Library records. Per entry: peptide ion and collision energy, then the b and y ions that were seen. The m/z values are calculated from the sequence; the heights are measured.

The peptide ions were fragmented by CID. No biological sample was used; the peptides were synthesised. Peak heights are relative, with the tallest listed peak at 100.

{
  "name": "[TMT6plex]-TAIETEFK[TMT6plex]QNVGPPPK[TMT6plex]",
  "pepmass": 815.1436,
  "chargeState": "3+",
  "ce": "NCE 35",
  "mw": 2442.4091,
  "mass": [285.694, 331.218, 334.221, 376.276, 402.255, 473.328, 515.339, 533.316, 570.381, 644.382, 667.434, 689.903, 711.945, 724.456, 745.429, 753.932, 785.479, 823.524, 850.001, 860.488, 874.472, 888.998, 900.525, 937.567, 965.046, 986.051, 1021.540, 1034.578, 1057.107, 1065.625, 1378.798, 1620.900, 1719.968, 1776.990],
  "int": [1, 4, 3, 16, 9, 17, 9, 2, 20, 14, 53, 27, 7, 72, 5, 20, 21, 5, 4, 100, 10, 54, 15, 14, 19, 1, 11, 1, 8, 6, 2, 2, 2, 2],
  "ion": ["y3²⁺", "b1", "y4²⁺", "y1", "b2", "y2", "b3", "y8²⁺", "y3", "b4", "y4", "b8²⁺", "y9²⁺", "y5", "b5", "b9²⁺", "y10²⁺", "y6", "y11²⁺", "b11²⁺", "b6", "b12²⁺", "y12²⁺", "y7", "y13²⁺", "b14²⁺", "b7", "b15²⁺", "y15²⁺", "y8", "b8", "b10", "b11", "b12"]
}

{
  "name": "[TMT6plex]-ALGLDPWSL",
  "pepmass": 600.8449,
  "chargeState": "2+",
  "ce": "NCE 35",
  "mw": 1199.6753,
  "mass": [219.134, 301.207, 414.291, 471.313, 502.266, 584.397, 617.293, 699.424, 787.398, 796.477, 900.483, 982.556, 1069.588],
  "int": [19, 7, 5, 5, 65, 49, 37, 100, 5, 7, 9, 53, 5],
  "ion": ["y2", "b1", "b2", "b3", "y4", "b4", "y5", "b5", "y7", "b6", "y8", "b7", "b8"]
}

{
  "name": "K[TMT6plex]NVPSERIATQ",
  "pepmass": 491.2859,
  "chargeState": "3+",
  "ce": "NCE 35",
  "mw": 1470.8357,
  "mass": [147.076, 248.124, 286.192, 319.161, 334.718, 359.198, 378.234, 402.714, 432.245, 442.756, 451.241, 472.308, 500.775, 520.806, 557.796, 571.377, 577.348, 588.346, 612.867, 663.391, 717.389, 804.421, 884.504, 901.474],
  "int": [4, 15, 10, 2, 3, 4, 3, 2, 4, 47, 100, 37, 3, 3, 1, 60, 10, 2, 78, 41, 2, 3, 4, 15],
  "ion": ["y1", "y2", "b3²⁺", "y3", "b4²⁺", "y6²⁺", "b5²⁺", "y7²⁺", "y4", "b6²⁺", "y8²⁺", "b2", "y9²⁺", "b7²⁺", "y10²⁺", "b3", "b8²⁺", "y5", "b9²⁺", "b10²⁺", "y6", "y7", "b6", "y8"]
}

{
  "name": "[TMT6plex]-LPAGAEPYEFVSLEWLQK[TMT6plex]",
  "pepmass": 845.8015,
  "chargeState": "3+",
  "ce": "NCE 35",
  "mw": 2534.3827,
  "mass": [343.254, 376.276, 402.252, 440.307, 466.774, 504.334, 511.344, 523.316, 566.832, 568.366, 616.366, 617.418, 639.403, 689.900, 754.422, 768.445, 803.498, 835.953, 865.498, 884.480, 932.540, 984.519, 1013.030, 1028.561, 1045.624, 1048.549, 1097.075, 1132.656, 1157.604, 1304.672, 1403.741, 1490.773, 1603.857, 1732.900],
  "int": [30, 68, 1, 4, 3, 100, 7, 5, 4, 5, 8, 47, 11, 9, 11, 42, 63, 18, 3, 5, 28, 3, 4, 4, 7, 11, 7, 14, 15, 7, 19, 3, 7, 8],
  "ion": ["b1", "y1", "y4²⁺", "b2", "y5²⁺", "y2", "b3", "y6²⁺", "y7²⁺", "b4", "y8²⁺", "y3", "b5", "y9²⁺", "y10²⁺", "b6", "y4", "y11²⁺", "b7", "y12²⁺", "y5", "y14²⁺", "y15²⁺", "b8", "y6", "y16²⁺", "y17²⁺", "y7", "b9", "b10", "b11", "b12", "b13", "b14"]
}

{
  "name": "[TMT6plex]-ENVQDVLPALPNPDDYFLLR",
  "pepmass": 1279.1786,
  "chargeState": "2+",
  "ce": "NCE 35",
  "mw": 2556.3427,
  "mass": [473.256, 572.324, 700.383, 711.419, 717.375, 815.410, 826.446, 914.478, 1027.562, 1038.526, 1124.615, 1152.568, 1195.652, 1249.621, 1308.736, 1362.705, 1433.742, 1519.832, 1530.795, 1643.879, 1731.911, 1742.948, 1846.938, 1857.974, 1986.033],
  "int": [6, 11, 7, 33, 2, 75, 25, 63, 100, 16, 2, 1, 13, 57, 16, 15, 5, 4, 94, 16, 7, 22, 7, 2, 1],
  "ion": ["b2", "b3", "b4", "y5", "y12²⁺", "b5", "y6", "b6", "b7", "y8", "b8", "y9", "b9", "y10", "b10", "y11", "y12", "b12", "y13", "y14", "b14", "y15", "b15", "y16", "y17"]
}

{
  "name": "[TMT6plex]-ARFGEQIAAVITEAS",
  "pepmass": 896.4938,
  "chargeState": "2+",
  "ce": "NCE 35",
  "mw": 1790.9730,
  "mass": [301.207, 407.177, 457.308, 516.295, 520.261, 551.814, 587.333, 636.867, 661.398, 693.409, 743.933, 746.394, 761.404, 790.441, 808.454, 843.972, 874.488, 918.500, 1031.583, 1102.621, 1173.658, 1272.726, 1385.810, 1486.858],
  "int": [1, 2, 1, 6, 2, 20, 67, 100, 2, 62, 35, 3, 2, 7, 57, 61, 2, 5, 9, 11, 15, 25, 14, 2],
  "ion": ["b1", "y4", "b2", "b7²⁺", "y5", "b8²⁺", "b9²⁺", "b10²⁺", "b4", "b11²⁺", "b12²⁺", "y14²⁺", "y8", "b5", "b13²⁺", "b14²⁺", "y9", "b6", "b7", "b8", "b9", "b10", "b11", "b12"]
}

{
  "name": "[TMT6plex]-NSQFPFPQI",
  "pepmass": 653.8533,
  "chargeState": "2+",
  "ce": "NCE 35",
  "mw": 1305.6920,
  "mass": [260.160, 357.213, 504.282, 559.304, 601.334, 706.372, 748.403, 803.425, 950.493],
  "int": [1, 66, 2, 9, 52, 63, 6, 2, 100],
  "ion": ["y2", "y3", "y4", "b3", "y5", "b4", "y6", "b5", "b6"]
}